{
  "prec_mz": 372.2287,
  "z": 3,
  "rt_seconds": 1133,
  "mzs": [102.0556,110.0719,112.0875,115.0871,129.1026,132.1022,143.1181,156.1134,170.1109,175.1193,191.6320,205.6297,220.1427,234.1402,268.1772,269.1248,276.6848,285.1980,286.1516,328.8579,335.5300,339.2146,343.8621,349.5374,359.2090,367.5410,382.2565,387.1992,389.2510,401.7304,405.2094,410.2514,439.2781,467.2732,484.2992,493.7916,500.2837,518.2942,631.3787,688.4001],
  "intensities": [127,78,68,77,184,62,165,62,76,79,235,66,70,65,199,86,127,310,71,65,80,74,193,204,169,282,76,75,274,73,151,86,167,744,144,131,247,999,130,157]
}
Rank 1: KRAAGLERTL
Reliability: almost certain, 99%
Formula: C47H87N17O14 | Monoisotopic mass: 1113.6618 Da | Share of listed intensity explained: 56% | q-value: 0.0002 | Order not fixed by the main ion series: R2-A4, R8-T9
Peak identities: 132.1022 is y(1), 389.2510 is y(3), 518.2942 is y(4), 631.3787 is y(5), 688.4001 is y(6), 493.7916 is y(9)(2+), 484.2992 is b(5), 500.2837 is y(4)-H2O, 268.1772 is b(2)-NH3, 339.2146 is b(3)-NH3, 170.1109 is b(3)-NH3(2+), 410.2514 is b(4)-NH3, 205.6297 is b(4)-NH3(2+), 467.2732 is b(5)-NH3, 234.1402 is b(5)-NH3(2+), 286.1516 is internal ER, 387.1992 is internal ERT, 102.0556 is imm. E, 112.0875 is imm. R-NH3

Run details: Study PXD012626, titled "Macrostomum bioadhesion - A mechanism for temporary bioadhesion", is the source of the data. Species of origin: Macrostomum lignano. Sample details: strain: DV1; material: tail tissue; extract: deglycosylated. enzyme=Lys-N. The instrument in this experiment was Q Exactive; ions were fragmented by HCD.